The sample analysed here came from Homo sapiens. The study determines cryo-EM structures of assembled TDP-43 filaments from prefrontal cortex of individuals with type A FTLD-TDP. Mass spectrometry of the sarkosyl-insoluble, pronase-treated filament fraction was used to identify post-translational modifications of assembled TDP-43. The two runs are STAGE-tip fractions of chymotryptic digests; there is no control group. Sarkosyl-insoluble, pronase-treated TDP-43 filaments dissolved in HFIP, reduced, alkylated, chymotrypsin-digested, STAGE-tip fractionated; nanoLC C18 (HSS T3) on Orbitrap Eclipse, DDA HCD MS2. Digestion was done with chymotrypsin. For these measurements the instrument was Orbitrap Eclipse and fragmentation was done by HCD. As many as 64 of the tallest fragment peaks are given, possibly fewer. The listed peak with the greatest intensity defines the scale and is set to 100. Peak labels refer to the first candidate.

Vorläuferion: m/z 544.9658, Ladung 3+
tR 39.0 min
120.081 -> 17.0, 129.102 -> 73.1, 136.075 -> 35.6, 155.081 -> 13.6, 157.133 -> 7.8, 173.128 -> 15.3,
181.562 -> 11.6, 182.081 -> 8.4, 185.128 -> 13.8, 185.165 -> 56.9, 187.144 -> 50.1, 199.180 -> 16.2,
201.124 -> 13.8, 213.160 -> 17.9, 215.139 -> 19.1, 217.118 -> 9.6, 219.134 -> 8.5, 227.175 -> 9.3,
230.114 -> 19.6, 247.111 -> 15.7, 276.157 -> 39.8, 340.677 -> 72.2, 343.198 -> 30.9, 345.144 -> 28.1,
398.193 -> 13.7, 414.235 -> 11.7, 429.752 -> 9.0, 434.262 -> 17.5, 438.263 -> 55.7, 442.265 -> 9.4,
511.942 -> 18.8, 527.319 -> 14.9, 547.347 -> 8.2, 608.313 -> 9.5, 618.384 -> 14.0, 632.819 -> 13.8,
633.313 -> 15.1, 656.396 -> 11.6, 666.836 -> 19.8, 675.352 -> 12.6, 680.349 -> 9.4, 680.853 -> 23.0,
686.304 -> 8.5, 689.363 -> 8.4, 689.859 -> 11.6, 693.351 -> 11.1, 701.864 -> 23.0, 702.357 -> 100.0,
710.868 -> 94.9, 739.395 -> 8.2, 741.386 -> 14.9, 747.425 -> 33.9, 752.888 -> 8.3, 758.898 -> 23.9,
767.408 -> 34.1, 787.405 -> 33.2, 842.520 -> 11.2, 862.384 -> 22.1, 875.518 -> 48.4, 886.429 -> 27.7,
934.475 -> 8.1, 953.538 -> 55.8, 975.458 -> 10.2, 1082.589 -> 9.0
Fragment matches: 276.157 is y4^2 | 680.349 is y5 | 340.677 is y5^2 | 398.193 is y6^2 | 675.352 is y11^2 | 710.868 is y12^2 | 767.408 is y13^2 | 511.942 is y13^3 | 213.160 is b2 | 953.538 is b9 | 1082.589 is b10 | 666.836 is y11-NH3^2 | 701.864 is y12-H2O^2 | 702.357 is y12-NH3^2 | 758.898 is y13-NH3^2 | 185.165 is a2 | 157.133 is int IA-CO | 185.128 is int IA | 136.075 is Y immonium
Call: VIAGVRLEDEGRYR
Confidence: fairly high
Lower-ranked matches: -
Mods: none | Elemental formula: C70H117N23O22 | Theoretical neutral mass: 1631.8744 Da | Error: +0.7 ppm | Cleavages seen: 6 of 13 | Protein: Hyaluronan and proteoglycan link protein 2 (HAPLN2, Q9GZV7) | Location: 114-127 | Measured neutral mass: 1631.876 Da | Peptide ends: one end was not made by the enzyme | Order not fixed by the main ion series: G4-E8, G11-R14